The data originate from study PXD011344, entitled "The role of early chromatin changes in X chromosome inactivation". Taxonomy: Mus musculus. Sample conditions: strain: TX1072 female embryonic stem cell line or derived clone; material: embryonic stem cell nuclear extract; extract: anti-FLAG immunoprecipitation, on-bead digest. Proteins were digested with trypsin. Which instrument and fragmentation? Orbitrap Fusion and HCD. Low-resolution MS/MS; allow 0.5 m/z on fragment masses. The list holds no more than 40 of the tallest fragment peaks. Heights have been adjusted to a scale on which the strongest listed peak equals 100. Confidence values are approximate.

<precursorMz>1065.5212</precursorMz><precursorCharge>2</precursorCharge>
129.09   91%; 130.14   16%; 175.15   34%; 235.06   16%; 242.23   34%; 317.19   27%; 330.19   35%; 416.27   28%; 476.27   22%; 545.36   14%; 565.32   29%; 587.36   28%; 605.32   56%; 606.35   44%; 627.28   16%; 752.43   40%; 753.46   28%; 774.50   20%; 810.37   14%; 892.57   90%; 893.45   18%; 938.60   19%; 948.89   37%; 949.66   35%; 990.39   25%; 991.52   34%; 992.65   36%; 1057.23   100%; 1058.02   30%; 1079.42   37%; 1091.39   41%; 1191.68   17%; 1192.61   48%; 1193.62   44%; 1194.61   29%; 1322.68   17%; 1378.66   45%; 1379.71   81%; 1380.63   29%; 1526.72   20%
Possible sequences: {"FSLKEFGETTSEQTEVAAR": "very strong, 99%"}
Elemental formula: C92H144N24O34 | Calculated monoisotopic mass: 2129.0277 Da | Mass error: +0.1 ppm | Share of listed intensity explained: 41% | Cleavages seen: 12 of 18 | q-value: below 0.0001 | Protein match: Supervillin (Svil, Q8K4L3) | Residues: 1010-1028 | Measured neutral mass: 2129.028 Da
Identified fragments: 605.32 -> b5 | 1192.61 -> y11 | 1378.66 -> y13 | 1193.62 -> y11 isotope | 1091.39 -> y10 | 752.43 -> b6 | 948.89 -> y17²⁺ | 330.19 -> b3-H2O | 175.15 -> y1 | 587.36 -> b5-H2O | 416.27 -> y4 | 317.19 -> y3 | 990.39 -> y9 | 476.27 -> b4 | 774.50 -> y7 | 938.60 -> b8 | 235.06 -> b2 | 545.36 -> y5